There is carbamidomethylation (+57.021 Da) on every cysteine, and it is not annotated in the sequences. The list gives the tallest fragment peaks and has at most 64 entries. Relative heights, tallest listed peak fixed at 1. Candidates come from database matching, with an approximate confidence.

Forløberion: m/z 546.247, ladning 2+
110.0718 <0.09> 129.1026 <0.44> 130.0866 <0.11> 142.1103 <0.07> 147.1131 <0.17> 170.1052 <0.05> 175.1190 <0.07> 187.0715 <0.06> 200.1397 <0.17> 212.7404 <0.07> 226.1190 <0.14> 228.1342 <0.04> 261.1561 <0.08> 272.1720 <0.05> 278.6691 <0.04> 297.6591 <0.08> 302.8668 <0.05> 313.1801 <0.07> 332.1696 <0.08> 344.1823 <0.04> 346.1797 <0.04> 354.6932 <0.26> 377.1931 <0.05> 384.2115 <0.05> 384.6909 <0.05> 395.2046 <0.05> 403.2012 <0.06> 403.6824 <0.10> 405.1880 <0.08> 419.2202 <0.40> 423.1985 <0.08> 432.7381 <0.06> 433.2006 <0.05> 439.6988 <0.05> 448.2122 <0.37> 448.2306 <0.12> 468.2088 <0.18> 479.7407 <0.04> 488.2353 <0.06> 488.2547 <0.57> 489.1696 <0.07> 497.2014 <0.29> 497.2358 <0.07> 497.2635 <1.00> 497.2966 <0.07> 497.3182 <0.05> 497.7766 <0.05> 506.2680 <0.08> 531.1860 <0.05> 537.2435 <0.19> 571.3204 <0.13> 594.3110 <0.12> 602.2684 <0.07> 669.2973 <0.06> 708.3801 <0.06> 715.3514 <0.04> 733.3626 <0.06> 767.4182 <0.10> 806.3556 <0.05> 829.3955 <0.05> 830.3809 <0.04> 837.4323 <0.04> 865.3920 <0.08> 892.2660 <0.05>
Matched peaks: 147.1131 [y1+] | 261.1561 [y2+] | 669.2973 [y6+] | 806.3556 [y7+] | 403.6824 [y7++] | 187.0715 [b2+] | 423.1985 [b4+] | 537.2435 [b6+] | 129.1026 [y1-H2O+] | 130.0866 [y1-NH3+] | 571.3204 [y6-H3PO4+] | 708.3801 [y7-H3PO4+] | 354.6932 [y7-H3PO4++] | 432.7381 [y9-H3PO4++] | 405.1880 [b4-H2O+] | 733.3626 [b8-H3PO4+] | 395.2046 [a4+] | 497.2635 [p-H3PO4++] | 110.0718 [immonium H]
Sequences that fit:
1) EGVHGGT[+79.9663]LNK - very high, 99%
Mods: phosphorylation on T7; Formula: C42H71N14O18P; Calculated mass: 1090.4808 Da; Explained intensity: 41%; Protein: Isoform IIb of Profilin-2 (PFN2, P35080-2); Organism: Homo sapiens; Observed mass: 1090.479 Da; Stretches of unproven order: E1-G2, T7-L8

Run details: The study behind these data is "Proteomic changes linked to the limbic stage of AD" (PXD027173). The specimen is from Homo sapiens. Cryostat sections lysed in SDS/DTT, alkylated, ethanol precipitated; lysines chemically acetylated with NAS-d3 for global/acetylome, or Fe(III)-IMAC phosphopeptide enrichment; tryptic digestion; nanoLC C18 on Q Exactive HF-X, top20 or top15 DDA. Sample details: material: brain tissue, entorhinal cortex; clinical group: Alzheimer's disease (Braak stage III-IV); extract: Fe(III)-IMAC phosphopeptide enrichment. The proteins had been digested by trypsin. These are HCD spectra.